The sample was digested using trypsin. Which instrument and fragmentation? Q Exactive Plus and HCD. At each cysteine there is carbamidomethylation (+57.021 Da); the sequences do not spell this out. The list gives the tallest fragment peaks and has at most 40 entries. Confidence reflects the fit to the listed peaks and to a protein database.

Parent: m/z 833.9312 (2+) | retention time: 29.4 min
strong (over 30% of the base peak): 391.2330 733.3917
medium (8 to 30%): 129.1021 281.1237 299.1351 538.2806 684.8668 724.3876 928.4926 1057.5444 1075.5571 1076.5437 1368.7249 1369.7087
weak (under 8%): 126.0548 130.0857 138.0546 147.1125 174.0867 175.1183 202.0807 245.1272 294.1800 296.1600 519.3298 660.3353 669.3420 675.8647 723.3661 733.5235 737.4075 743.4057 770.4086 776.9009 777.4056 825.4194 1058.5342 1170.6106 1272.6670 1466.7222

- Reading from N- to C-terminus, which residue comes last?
  Lysine, K.

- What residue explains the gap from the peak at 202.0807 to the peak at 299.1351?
  The gap is 97.0544, which matches proline (P), residue mass 97.0528.

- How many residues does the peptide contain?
  15 amino acid residues.

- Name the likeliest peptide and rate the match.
  1. NSPPTLEGQHSKPFK (very strong)

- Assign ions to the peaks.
  129.1021 (y1-H2O+); 130.0857 (y1-NH3+); 147.1125 (y1+); 174.0867 (a2+); 202.0807 (b2+); 245.1272 (PF internal); 281.1237 (b3-H2O+); 294.1800 (y2+); 296.1600 (PPT internal); 299.1351 (b3+); 391.2330 (y3+); 519.3298 (y4+); 675.8647 (y12-H2O++); 684.8668 (y12++); 724.3876 (y13-H2O++); 733.3917 (y13++); 743.4057 (y6+); 776.9009 (y14++); 777.4056 (y14++ isotope); 825.4194 (p-NH3++); 928.4926 (y8+); 1057.5444 (y9+); 1170.6106 (y10+); 1368.7249 (y12+)